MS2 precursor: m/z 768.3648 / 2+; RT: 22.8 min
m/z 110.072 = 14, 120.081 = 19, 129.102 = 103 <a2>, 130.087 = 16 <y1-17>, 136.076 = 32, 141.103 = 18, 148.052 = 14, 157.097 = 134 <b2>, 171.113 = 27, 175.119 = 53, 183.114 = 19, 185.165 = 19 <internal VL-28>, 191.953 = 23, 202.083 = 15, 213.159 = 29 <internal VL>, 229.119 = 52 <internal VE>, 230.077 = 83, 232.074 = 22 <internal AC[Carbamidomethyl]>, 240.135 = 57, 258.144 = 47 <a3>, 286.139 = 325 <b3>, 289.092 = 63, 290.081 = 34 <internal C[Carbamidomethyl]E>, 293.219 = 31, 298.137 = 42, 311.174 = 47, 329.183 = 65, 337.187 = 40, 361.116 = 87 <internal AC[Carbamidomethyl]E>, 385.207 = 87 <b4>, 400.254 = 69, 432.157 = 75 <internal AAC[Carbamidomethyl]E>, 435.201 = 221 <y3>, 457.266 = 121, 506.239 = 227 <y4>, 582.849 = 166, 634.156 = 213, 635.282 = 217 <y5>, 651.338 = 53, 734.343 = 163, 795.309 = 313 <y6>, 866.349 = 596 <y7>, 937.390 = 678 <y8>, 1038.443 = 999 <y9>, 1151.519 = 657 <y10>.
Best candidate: GVEVLTAAC[Carbamidomethyl]EAC[Carbamidomethyl]QK
Conf.: 99%
Runners-up: n/a
Mods: carbamidomethylation on C9 and carbamidomethylation on C12
Theoretical neutral mass: 1534.7120 Da
Protein's organism: Chlamydomonas reinhardtii
Precursor neutral mass: 1534.715 Da

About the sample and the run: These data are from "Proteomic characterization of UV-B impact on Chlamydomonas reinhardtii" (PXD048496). Sampled organism(s): Chlamydomonas reinhardtii. Conditions of this sample: material: cells, membrane-enriched pellet; treatment: control (UV-B blocked); time: 16 h; medium: High Salt Medium. For digestion, trypsin was used. Instrument: Q Exactive HF.